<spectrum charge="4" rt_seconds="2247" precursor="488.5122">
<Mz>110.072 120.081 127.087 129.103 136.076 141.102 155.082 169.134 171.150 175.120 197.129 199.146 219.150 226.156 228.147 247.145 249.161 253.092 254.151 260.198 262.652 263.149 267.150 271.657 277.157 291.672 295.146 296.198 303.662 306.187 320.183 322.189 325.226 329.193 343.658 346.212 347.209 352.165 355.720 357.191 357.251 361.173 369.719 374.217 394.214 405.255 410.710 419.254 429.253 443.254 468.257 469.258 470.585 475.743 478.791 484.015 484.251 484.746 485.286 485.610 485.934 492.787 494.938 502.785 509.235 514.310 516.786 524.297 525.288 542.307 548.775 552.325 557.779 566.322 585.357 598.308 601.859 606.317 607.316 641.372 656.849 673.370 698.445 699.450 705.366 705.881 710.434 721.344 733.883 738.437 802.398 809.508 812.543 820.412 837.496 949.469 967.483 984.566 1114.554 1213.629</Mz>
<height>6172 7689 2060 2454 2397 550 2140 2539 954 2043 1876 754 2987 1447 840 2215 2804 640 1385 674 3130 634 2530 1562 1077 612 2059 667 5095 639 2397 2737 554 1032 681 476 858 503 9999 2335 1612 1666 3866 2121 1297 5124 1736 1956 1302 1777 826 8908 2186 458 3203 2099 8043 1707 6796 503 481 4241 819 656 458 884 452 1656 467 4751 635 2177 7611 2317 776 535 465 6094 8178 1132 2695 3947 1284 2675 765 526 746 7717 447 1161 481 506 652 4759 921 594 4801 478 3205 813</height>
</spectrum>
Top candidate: RAEKGPVVFFVDHFFR
Conf.: highly likely
PTMs: none; Molecular formula: C94H135N25O21; Monoisotopic mass: 1950.0264 Da; Explained intensity: 70%; Bond coverage: 14 of 15; Protein's organism: Nitratidesulfovibrio vulgaris; Measured neutral mass: 1950.020 Da
Peak assignments: 175.120 y1 | 322.189 y2 | 469.258 y3 | 606.317 y4 | 303.662 y4++ | 721.344 y5 | 361.173 y5++ | 820.412 y6 | 410.710 y6++ | 967.483 y7 | 1114.554 y8 | 557.779 y8++ | 1213.629 y9 | 607.316 y9++ | 656.849 y10++ | 470.585 y11+++ | 733.883 y12++ | 228.147 b2 | 357.191 b3 | 485.286 b4 | 542.307 b5 | 271.657 b5++ | 320.183 b6++ | 738.437 b7 | 369.719 b7++ | 837.496 b8 | 419.254 b8++ | 984.566 b9 | 492.787 b9++ | 566.322 b10++ | 673.370 b12++ | 494.938 b13+++ | 295.146 y4-NH3++ | 802.398 y6-H2O | 949.469 y7-H2O | 548.775 y8-H2O++ | 598.308 y9-H2O++ | 468.257 b4-NH3 | 524.297 b5-H2O | 262.652 b5-H2O++ | 329.193 a3 | 514.310 a5 | 710.434 a7 | 809.508 a8 | 484.015 parent-H2O++++ | 127.087 int GP-CO | 155.082 int GP | 169.134 int PV-CO | 171.150 int VV-CO | 197.129 int PV | 199.146 int VV | 219.150 int VF-CO | 247.145 int VF | 253.092 int DH | 254.151 int GPV | 296.198 int PVV | 346.212 int VVF | 352.165 int VDH | 394.214 int VFF | 110.072 immonium H | 120.081 immonium F

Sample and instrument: The study's record names Nitratidesulfovibrio vulgaris str. Hildenborough and Methanococcus maripaludis S2. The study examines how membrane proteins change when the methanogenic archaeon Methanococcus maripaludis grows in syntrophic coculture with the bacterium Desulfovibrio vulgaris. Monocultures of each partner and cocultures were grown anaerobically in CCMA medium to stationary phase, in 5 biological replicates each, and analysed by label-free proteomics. Sample details: material: whole cells; medium: CCMA medium, anaerobic, 37 °C; time: stationary phase. Digestion was done with trypsin. Spectra were acquired by HCD fragmentation; the instrument was Orbitrap Exploris 480.